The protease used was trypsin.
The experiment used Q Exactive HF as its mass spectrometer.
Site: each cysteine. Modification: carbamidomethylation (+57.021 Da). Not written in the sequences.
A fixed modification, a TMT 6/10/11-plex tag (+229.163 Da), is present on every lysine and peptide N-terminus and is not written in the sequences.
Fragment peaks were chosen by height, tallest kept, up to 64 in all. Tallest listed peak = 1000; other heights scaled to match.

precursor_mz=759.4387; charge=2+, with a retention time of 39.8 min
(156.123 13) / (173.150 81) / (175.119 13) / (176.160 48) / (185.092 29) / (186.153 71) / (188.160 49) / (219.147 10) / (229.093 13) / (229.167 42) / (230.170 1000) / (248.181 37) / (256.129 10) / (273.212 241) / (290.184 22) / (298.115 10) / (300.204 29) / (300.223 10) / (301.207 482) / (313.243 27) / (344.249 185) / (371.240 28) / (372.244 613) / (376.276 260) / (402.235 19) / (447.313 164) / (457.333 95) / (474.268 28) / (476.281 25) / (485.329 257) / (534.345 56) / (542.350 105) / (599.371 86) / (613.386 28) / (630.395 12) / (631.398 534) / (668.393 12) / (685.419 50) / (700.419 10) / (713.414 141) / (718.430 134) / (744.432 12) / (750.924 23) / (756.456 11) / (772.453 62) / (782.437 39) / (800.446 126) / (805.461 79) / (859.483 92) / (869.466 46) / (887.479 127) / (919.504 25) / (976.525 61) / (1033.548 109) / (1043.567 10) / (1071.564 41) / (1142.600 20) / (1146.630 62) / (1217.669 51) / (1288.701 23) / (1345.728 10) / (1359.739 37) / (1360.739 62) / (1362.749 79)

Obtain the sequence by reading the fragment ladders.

Converting the precursor at m/z 759.4387 (2+) to neutral mass gives 1516.863 Da.

y series (read from the C-terminus; start 19.018, water plus a proton):
y1 376.276: +357.258 = K(+229.16)
y2 447.313: +71.037 = A
y3 534.345: +87.032 = S
y4 631.398: +97.053 = P
y5 718.430: +87.032 = S
y6 805.461: +87.031 = S
y7 919.504: +114.043 = N
y8 976.525: +57.021 = G
y9 1033.548: +57.023 = G
y10 1146.630: +113.082 = L/I
y11 1217.669: +71.039 = A
Remainder from the last y ion to MH+: 300.20 = A with the terminal +229.16

b-ion ladder, read starting at the N-terminus, from a single proton (1.007):
b1 301.207: +300.200 = A with the terminal +229.16
b2 372.244: +71.037 = A
b3 485.329: +113.085 = L/I
b4 542.350: +57.021 = G
b5 599.371: +57.021 = G
b6 713.414: +114.043 = N
b7 800.446: +87.032 = S
b8 887.479: +87.033 = S
b10 1071.564: +184.085 = a gap that may be P + S (this step gives no order)
b11 1142.600: +71.036 = A
Subtracting water and the last b ion from MH+: 357.26 = K(+229.16)

AALGGNSSPSAK is the matched peptide, and its calculated mass is 1516.862 Da. Note that the steps do not separate L from I.

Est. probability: 0.99
Interpreted peaks: 230.170 (intact tag), 372.244 (b2), 631.398 (y4), 301.207 (b1), 376.276 (y1), 485.329 (b3), 273.212 (a1), 344.249 (a2), 447.313 (y2), 713.414 (b6), 718.430 (y5), 887.479 (b8), 800.446 (b7), 1033.548 (y9), 542.350 (b4), 457.333 (a3), 859.483 (a8), 599.371 (b5), 805.461 (y6), 1146.630 (y10), 772.453 (a7), 976.525 (y8), 534.345 (y3), 1217.669 (y11), 685.419 (a6), 869.466 (b8-H2O), 1071.564 (b10), 782.437 (b7-H2O), 185.092 (SP internal), 613.386 (y4-H2O), 919.504 (y7), 750.924 (precursor-NH3++), 1142.600 (b11), 229.093 (GGN internal), 1043.567 (a10), 256.129 (PSA internal), 700.419 (y5-H2O)